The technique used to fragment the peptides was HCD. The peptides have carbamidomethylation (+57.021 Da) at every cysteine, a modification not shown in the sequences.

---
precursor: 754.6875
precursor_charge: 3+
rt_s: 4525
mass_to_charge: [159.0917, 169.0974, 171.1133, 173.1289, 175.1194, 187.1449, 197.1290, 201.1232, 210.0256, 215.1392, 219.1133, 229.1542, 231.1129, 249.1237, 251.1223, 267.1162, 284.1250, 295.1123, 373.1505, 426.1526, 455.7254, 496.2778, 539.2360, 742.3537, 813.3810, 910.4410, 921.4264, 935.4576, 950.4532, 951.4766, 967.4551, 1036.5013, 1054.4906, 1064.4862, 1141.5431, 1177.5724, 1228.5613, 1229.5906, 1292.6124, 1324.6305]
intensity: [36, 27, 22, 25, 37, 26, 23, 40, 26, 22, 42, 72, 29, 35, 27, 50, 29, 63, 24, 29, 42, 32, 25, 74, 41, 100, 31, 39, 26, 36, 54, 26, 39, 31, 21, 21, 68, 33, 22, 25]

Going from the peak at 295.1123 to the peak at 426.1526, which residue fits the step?
That is a gap of 131.0403, so it matches methionine (M) (residue mass 131.0405).

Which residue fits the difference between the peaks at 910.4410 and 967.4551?
That is a gap of 57.0141, so it matches glycine (G) (residue mass 57.0215).

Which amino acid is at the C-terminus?
Tyrosine, symbol Y.

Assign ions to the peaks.
| m/z | ion |
|---|---|
| 742.35 | y6 |
| 813.38 | y7 |
| 910.44 | y8 |
| 455.73 | y8(2+) |
| 967.46 | y9 |
| 1054.49 | y10 |
| 1141.54 | y11 |
| 1228.56 | y12 |
| 295.11 | b2 |
| 426.15 | b3 |
| 539.24 | b4 |
| 921.43 | b8 |
| 950.45 | y9-NH3 |
| 1036.50 | y10-H2O |
| 1324.63 | y13-NH3 |
| 267.12 | a2 |
| 169.10 | internal-PA |
| 173.13 | internal-IS-CO |
| 201.12 | internal-IS |
| 284.13 | internal-DPA |

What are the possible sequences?
YMMIVDPAISSSGPAGSYRPY
Probability: 0.99

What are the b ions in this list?
b2, b3, b4 and b8.

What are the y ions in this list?
y6, y7, y8, y9, y10, y11 and y12.

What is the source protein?
Lysosomal alpha-glucosidase (GAA, P10253), residues 438 to 458.

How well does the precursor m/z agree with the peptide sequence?
Using the theoretical m/z of 754.6905, one obtains an error of -4.0 ppm.